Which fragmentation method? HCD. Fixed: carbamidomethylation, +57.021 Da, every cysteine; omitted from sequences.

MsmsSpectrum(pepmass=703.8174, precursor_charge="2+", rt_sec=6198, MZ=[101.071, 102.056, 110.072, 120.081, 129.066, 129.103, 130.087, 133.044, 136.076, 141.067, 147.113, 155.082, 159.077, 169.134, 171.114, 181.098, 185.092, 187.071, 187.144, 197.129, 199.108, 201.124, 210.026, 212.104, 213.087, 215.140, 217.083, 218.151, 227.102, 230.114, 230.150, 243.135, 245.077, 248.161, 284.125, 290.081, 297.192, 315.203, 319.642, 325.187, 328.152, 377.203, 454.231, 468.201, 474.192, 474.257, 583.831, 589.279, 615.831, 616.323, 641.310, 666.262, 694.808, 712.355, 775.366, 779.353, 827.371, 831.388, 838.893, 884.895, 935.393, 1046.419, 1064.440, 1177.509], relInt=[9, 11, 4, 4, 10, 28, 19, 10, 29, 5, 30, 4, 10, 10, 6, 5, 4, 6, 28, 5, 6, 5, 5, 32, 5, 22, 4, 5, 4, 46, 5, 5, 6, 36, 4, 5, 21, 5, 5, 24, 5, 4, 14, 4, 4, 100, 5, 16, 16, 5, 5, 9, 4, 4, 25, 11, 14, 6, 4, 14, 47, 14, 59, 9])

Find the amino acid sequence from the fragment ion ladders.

Precursor m/z 703.8174, charge 2+, neutral mass 1405.620 Da.

The y ions, taken from the C-terminus, build up from water plus a proton (19.018):
y1 147.113: +128.095 = K
y2 248.161: +101.048 = T
y3 377.203: +129.042 = E
y4 474.257: +97.054 = P
y5 589.279: +115.022 = D
y6 775.366: +186.087 = W
y7 935.393: +160.027 = C(+57.02)
y8 1064.440: +129.047 = E
Intact peptide (MH+) less the final y ion: 342.19 = a mass that would fit R + W

b ions in order from the N-terminus, measured from a proton (1.007):
b? 129.066: +128.059 = a mass that would fit Q, or A + G
b? 230.114: +101.048 = T

Between the cleavages of b 230.114 and y 1064.440, by the precursor mass: 113.08 = L/I

From these steps alone: {128.059}TLECWDPETK. Read L as L or I.

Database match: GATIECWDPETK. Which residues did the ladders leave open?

The gap of 128.059 is GA, calculated 128.059.
Peptide mass: 1405.618 Da (calculated).

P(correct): 0.99
Assignments: 474.26: y4, 1064.44: y8, 935.39: y7, 230.11: b3, 248.16: y2, 212.10: b3-18, 147.11: y1, 129.10: y1-18, 187.14: TI-28 internal, 775.37: y6, 325.19: b4-18, 215.14: TI internal, 130.09: y1-17, 589.28: y5, 1046.42: y8-18, 454.23: b5-18, 102.06: imm(E), 133.04: imm(C(cam)), 129.07: b2, 101.07: a2, 199.11: PE-28 internal, 197.13: TI-18 internal, 243.14: IE internal, 230.15: y2-18, 213.09: DP internal, 328.15: PET internal, 290.08: EC internal, 227.10: PE internal, 185.09: DP-28 internal, 377.20: y3, 694.81: precursor-18^2+, 468.20: y7^2+